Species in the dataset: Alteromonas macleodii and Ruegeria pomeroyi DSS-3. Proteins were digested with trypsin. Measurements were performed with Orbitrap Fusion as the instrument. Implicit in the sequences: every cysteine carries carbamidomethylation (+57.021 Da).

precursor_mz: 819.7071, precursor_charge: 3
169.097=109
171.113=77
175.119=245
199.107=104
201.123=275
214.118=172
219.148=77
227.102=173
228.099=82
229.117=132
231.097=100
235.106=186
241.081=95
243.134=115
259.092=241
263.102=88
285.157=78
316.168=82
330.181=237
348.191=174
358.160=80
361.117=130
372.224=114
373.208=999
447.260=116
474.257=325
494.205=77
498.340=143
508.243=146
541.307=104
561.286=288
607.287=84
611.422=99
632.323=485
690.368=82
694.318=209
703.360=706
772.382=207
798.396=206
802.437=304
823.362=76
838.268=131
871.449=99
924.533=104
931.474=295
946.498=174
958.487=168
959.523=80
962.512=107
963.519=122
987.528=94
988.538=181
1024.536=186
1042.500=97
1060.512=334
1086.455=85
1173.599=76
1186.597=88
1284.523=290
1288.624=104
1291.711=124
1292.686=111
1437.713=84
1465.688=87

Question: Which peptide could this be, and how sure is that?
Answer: ISFVCSTEGGMDIEEVAASTPEK
Est. probability: 99%

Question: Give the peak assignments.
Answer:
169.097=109 [?]
171.113=77 [internal VA]
175.119=245 [?]
199.107=104 [internal TP]
201.123=275 [b2]
214.118=172 [?]
219.148=77 [?]
227.102=173 [internal PE]
228.099=82 [?]
229.117=132 [y4-NH3^2]
231.097=100 [internal TE]
235.106=186 [internal SF]
241.081=95 [internal EE-H2O]
243.134=115 [internal IE]
259.092=241 [internal EE]
263.102=88 [?]
285.157=78 [?]
316.168=82 [?]
330.181=237 [b3-H2O]
348.191=174 [b3]
358.160=80 [internal DIE]
361.117=130 [internal GGMD]
372.224=114 [?]
373.208=999 [y3]
447.260=116 [b4]
474.257=325 [y4]
494.205=77 [internal SFVC]
498.340=143 [?]
508.243=146 [?]
541.307=104 [?]
561.286=288 [y5]
607.287=84 [b5]
611.422=99 [?]
632.323=485 [y6]
690.368=82 [?]
694.318=209 [b6]
703.360=706 [y7]
772.382=207 [?]
798.396=206 [?]
802.437=304 [y8]
823.362=76 [y16-NH3^2]
838.268=131 [?]
871.449=99 [?]
924.533=104 [?]
931.474=295 [y9]
946.498=174 [?]
958.487=168 [?]
959.523=80 [?]
962.512=107 [?]
963.519=122 [?]
987.528=94 [?]
988.538=181 [?]
1024.536=186 [?]
1042.500=97 [y10-H2O]
1060.512=334 [y10]
1086.455=85 [?]
1173.599=76 [y11]
1186.597=88 [?]
1284.523=290 [b12]
1288.624=104 [y12]
1291.711=124 [?]
1292.686=111 [?]
1437.713=84 [?]
1465.688=87 [?]

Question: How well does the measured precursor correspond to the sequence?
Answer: -3.8 ppm, based on a calculated m/z of 819.7102.

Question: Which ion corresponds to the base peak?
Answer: m/z 373.208 = y3; the last 3 residues (PEK), charge 1+.